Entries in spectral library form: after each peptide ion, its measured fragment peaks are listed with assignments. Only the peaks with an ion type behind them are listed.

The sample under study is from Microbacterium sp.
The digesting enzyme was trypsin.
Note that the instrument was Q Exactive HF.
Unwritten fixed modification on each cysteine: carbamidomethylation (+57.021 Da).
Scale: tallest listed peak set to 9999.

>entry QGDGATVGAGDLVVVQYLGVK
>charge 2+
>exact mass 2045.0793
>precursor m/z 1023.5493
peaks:
147.1129|3832(y1) 186.0873|1395(b2) 212.1025|3025(GAT-H2O internal) 228.1352|1468(VGA internal) 230.1140|2521(GAT internal)
283.1036|1673(b3-H2O) 284.0875|1470(b3-NH3) 301.1132|3261(b3) 303.2028|5590(y3) 327.2037|1369(VVQ internal)
341.1103|9908(b4-NH3) 411.1644|1146(b5-H2O) 412.1426|4905(b5-NH3) 416.2866|3904(y4) 429.1712|1630(b5)
512.2101|3292(b6-H2O) 513.1935|6271(b6-NH3) 579.3495|3095(y5) 611.2807|4520(b7-H2O) 668.3029|1383(b8-H2O)
707.4071|5332(y6) 806.4767|4044(y7) 905.5439|5737(y8) 1004.6161|1622(y9) 1117.6954|1429(y10)
1141.5453|1195(b13) 1360.7761|2987(y13) 1361.7825|4716(y13 M+1) 1417.8131|9999(y14)
END
Confidence in the match: confident

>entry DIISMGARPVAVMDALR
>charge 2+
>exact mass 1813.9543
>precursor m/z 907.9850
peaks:
158.0923|784(y1-NH3) 175.1187|6704(y1) 201.1234|2857(a2) 229.1184|2674(b2) 271.1808|407(y2-NH3)
359.2403|9930(y3) 411.2228|1366(b4-H2O) 429.2344|513(b4) 844.4426|1338(b8) 850.4679|577(y16++)
971.5378|4698(y9) 1210.6726|482(b12) 1238.6683|1572(y12-NH3) 1341.7043|803(b13) 1369.7151|700(y13-NH3)
1456.7311|9999(b14) 1527.7766|681(b15) 1612.8517|642(a16) 1640.8604|1731(b16)
END
Confidence in the match: confident

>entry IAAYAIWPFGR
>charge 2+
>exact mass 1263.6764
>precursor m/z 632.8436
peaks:
120.0812|2529(imm. F) 136.0758|6616(imm. Y) 157.1336|2527(a2) 175.1193|2160(y1) 185.1286|9999(b2)
256.1649|2834(b3) 476.2609|4709(y4) 662.3417|7646(y5) 775.4238|2588(y6) 846.4622|4990(y7)
1009.5233|1961(y8) 1080.5547|4775(y9)
END
Confidence in the match: confident

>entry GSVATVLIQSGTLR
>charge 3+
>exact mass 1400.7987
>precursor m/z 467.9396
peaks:
101.0716|3073(imm. Q) 112.0871|825(imm. R-NH3) 117.0661|1601(a2) 145.0604|1683(b2) 158.0923|789(y1-NH3)
175.1189|9691(y1) 226.1182|4319(b3-H2O) 244.1295|1305(b3) 254.1494|4519(VAT-H2O internal) 272.1599|811(VAT internal)
288.2025|555(y2) 385.2469|886(ATVL internal) 398.2033|1420(b5-H2O) 446.2715|3571(y4) 497.2707|1644(b6-H2O)
533.3040|9999(y5) 610.3513|756(b7-H2O) 644.3368|2148(y6-NH3) 661.3617|7992(y6) 756.4324|895(y7-H2O)
774.4445|3071(y7) 887.5289|1622(y8)
END
Confidence in the match: confident

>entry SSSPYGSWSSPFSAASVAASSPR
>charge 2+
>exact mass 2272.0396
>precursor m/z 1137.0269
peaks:
175.1190|444(y1) 272.1721|1097(y2) 318.1447|1110(PYG internal) 359.2029|631(y3) 405.1752|504(SPYG internal)
446.2329|638(y4) 517.2736|1343(y5) 588.3068|2278(y6) 648.2672|443(b7-H2O) 687.3814|595(y7)
774.4121|1296(y8) 834.3469|449(b8-H2O) 845.4538|1477(y9) 916.4822|1321(y10) 1003.5231|1082(y11)
1247.6393|9999(y13) 1334.6664|4096(y14) 1421.7015|5981(y15) 1607.7715|3559(y16) 1694.8030|1315(y17)
1751.8179|1615(y18)
END
Confidence in the match: confident